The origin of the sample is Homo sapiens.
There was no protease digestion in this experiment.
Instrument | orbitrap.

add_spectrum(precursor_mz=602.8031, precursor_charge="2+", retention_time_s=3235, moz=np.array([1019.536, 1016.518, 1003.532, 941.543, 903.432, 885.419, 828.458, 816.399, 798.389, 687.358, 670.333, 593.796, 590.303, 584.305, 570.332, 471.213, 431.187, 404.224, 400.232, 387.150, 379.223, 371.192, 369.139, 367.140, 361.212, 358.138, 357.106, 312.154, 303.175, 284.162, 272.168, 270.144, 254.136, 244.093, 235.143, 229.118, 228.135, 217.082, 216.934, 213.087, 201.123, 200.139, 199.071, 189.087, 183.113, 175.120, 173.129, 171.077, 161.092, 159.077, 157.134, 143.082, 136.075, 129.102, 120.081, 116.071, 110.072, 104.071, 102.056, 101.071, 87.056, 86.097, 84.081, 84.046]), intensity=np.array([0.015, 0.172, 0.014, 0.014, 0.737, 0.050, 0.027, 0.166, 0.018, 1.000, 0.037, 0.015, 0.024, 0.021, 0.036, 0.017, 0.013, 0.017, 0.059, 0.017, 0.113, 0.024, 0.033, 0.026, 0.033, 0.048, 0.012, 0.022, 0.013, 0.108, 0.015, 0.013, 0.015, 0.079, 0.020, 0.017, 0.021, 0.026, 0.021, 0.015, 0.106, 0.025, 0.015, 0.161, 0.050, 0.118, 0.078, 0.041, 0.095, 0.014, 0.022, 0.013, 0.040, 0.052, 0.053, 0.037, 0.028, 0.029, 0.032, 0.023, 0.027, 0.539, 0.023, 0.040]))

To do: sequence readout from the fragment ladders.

Charge 2+ and m/z 602.8031 put the neutral mass of the precursor at 1203.592 Da.

y series, read from the C-terminus, beginning at water plus a proton (19.018):
y1 175.120: +156.102 = R
y2 303.175: +128.055 = Q
y3 404.224: +101.049 = T
y4 590.303: +186.079 = W
y5 687.358: +97.055 = P
y6 816.399: +129.041 = E
y7 903.432: +87.033 = S
y8 1016.518: +113.086 = L/I
MH+ minus the last y ion: 188.08 = maybe G + M, or S + T; order not shown

Sequence with mass gaps: [188.08 Da]LSEPWTQR. Read L as L or I.

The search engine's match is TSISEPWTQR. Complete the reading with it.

- TS: calculated 188.080, observed 188.08
Total: 1203.588 Da calculated, 1203.592 Da from the precursor.

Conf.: very strong
Ion assignments: 687.358 is y5, 903.432 is y7, 86.097 is L/I immonium, 1016.518 is y8, 816.399 is y6, 189.087 is b2, 175.120 is y1, 284.162 is b3-H2O, 201.123 is int(SI), 161.092 is a2, 173.129 is int(SI-CO), 885.419 is y7-H2O, 183.113 is int(SI-H2O), 171.077 is b2-H2O, 84.046 is E-H2O immonium, 670.333 is y5-NH3, 102.056 is E immonium, 217.082 is int(SE), 590.303 is y4, 371.192 is b4-H2O, 101.071 is Q immonium, 798.389 is y6-H2O, 404.224 is y3, 593.796 is p-H2O^2, 199.071 is int(SE-H2O), 303.175 is y2